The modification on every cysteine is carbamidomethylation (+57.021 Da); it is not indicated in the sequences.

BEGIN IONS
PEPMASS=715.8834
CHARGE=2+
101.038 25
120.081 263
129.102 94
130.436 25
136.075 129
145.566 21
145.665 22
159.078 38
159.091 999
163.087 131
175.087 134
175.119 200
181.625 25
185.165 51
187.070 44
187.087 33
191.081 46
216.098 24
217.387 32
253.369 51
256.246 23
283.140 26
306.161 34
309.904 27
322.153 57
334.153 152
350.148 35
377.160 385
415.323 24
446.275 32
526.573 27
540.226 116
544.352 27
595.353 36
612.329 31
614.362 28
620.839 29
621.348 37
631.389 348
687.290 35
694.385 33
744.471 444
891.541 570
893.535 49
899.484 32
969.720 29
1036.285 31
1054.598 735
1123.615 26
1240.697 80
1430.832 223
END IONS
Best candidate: (carb)-FWYFISQLKR [fairly high, 85%]
Mods: carbamylation on the N-terminus | Chemical formula: C71H99N17O15 | Backbone bonds with an ion: 7 of 9 | Taxon: Nematostella vectensis | Measured neutral mass: 1429.752 Da | Stretches of unproven order: Q7-K9
Peak labels: 120.08 -> imm(F); 136.08 -> imm(Y); 159.09 -> imm(W); 163.09 -> a1; 175.12 -> y1; 191.08 -> b1; 216.10 -> internal-SQ; 322.15 -> internal-WY-CO; 350.15 -> internal-WY; 377.16 -> b2; 446.28 -> y7^2; 540.23 -> b3; 544.35 -> y4; 612.33 -> y9-NH3^2; 614.36 -> y5-NH3; 620.84 -> y9^2; 631.39 -> y5; 687.29 -> b4; 744.47 -> y6; 891.54 -> y7; 1054.60 -> y8; 1240.70 -> y9

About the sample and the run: Species sampled: Nematostella vectensis. Enzymatic digestion was performed using trypsin. These spectra were measured on Q Exactive. The software merged each recognised isotope cluster into one peak at charge 1.